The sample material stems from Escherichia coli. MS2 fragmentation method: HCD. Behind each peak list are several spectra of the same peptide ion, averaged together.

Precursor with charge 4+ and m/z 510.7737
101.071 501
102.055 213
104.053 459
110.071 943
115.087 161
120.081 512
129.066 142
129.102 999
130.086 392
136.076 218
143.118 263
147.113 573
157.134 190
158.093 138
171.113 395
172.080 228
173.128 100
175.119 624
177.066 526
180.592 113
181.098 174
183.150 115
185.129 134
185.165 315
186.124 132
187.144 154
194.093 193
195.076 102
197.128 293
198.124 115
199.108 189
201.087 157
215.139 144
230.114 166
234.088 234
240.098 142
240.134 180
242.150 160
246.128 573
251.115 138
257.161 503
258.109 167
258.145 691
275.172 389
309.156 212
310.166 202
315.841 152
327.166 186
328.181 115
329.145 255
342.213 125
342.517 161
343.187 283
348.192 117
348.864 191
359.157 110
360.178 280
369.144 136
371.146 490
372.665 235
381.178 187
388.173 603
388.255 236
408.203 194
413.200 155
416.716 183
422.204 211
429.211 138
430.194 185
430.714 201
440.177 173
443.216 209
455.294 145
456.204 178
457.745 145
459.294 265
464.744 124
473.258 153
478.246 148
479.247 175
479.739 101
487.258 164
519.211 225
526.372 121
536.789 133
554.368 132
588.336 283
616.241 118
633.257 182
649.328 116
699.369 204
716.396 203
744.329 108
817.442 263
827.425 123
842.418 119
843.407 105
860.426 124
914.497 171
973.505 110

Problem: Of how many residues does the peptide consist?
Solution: 19 residues long.

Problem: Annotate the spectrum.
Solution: Q immonium 101.071 | E immonium 102.055 | M immonium 104.053 | H immonium 110.071 | y_1-H2O 129.102 | y_1-NH3 130.086 | y_1 147.113 | y_2-H2O 257.161 | y_2-NH3 258.145 | y_2 275.172 | internal PTQ-H2O 309.156 | internal PTQ 327.166 | internal QEA 329.145 | internal GGKV 342.213 | internal TQE 359.157 | y_3 388.255 | internal TQEA 430.194 | internal PTQE 456.204 | y_8²⁺ 457.745 | y_4 459.294 | y_5 588.336 | y_6-NH3 699.369 | y_6 716.396 | y_7 817.442 | y_8 914.497

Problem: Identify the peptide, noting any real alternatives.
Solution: KCGHM[+15.9949]GGKVLVPTQEAIQK (98%)

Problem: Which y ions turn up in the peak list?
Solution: y1, y2, y3, y4, y5, y6, y7 and y8.

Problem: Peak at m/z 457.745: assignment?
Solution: m/z: 457.745 | Ion: y_8²⁺ | Description: the last 8 residues (PTQEAIQK), charge 2+

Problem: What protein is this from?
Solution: Isocitrate lyase (aceA, P0A9G6), residues 194 to 212.